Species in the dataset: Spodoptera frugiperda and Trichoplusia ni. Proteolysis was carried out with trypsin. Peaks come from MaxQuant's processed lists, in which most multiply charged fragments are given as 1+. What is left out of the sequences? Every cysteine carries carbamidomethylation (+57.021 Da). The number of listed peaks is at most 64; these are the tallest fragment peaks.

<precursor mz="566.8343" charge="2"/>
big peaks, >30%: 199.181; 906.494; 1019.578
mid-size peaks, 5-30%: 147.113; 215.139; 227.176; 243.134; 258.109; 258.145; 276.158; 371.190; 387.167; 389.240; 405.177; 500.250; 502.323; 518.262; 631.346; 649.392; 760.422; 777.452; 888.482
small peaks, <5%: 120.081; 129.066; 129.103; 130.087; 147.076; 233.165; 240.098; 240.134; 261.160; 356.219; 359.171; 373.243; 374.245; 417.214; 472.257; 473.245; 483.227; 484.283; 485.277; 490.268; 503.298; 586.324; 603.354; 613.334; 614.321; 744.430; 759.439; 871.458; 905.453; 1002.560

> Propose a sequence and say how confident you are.
1. LLEQFLIEK - 0.99

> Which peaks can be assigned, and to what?
906.494 (y7), 199.181 (a2), 1019.578 (y8), 227.176 (b2), 777.452 (y6), 649.392 (y5), 389.240 (y3), 888.482 (y7-18), 518.262 (int. LEQF), 387.167 (int. EQF-18), 502.323 (y4), 760.422 (y6-17), 631.346 (b5), 405.177 (int. EQF), 276.158 (y2), 258.145 (y2-18), 147.113 (y1), 243.134 (int. LE), 215.139 (int. LE-28), 258.109 (int. EQ), 371.190 (int. LEQ), 240.098 (int. EQ-18), 356.219 (b3), 261.160 (int. FL), 759.439 (y6-18), 129.103 (y1-18), 613.334 (b5-18), 744.430 (b6), 603.354 (a5), 614.321 (b5-17), 130.087 (y1-17), 120.081 (Imm-F), 374.245 (int. FLI), 233.165 (int. FL-28), 1002.560 (y8-17)

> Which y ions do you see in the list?
y1, y2, y3, y4, y5, y6, y7 and y8.

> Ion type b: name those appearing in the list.
b2, b3, b5 and b6.